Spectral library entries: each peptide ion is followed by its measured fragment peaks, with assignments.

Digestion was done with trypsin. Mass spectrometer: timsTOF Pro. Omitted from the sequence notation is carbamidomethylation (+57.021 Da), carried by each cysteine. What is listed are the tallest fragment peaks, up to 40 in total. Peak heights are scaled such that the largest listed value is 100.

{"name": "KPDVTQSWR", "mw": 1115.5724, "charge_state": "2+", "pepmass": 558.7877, "mzs": [258.142,284.160,338.134,354.162,369.211,385.206,411.645,485.216,494.741,507.167,513.137,528.701,531.235,538.217,549.784,550.276,550.738,551.270,556.236,577.281,659.310,677.330,679.233,742.199,747.331,761.391,776.398,784.411,814.288,873.406,888.409,891.416,944.399,971.453,988.476,988.532,989.505,991.483,992.553,1034.780], "intensities": [9,10,11,10,11,9,14,9,42,9,9,10,13,11,18,19,11,13,10,9,10,58,11,11,10,11,67,13,10,12,10,67,11,9,100,9,9,9,9,9], "ion": ["","","","","","","","","y8++","","","","","","prec-H2O++","prec-NH3++","","","","","","y5","","","","","y6","","","y7-H2O","","y7","","y8-NH3","y8","","","","",""]}
Match probability: 0.99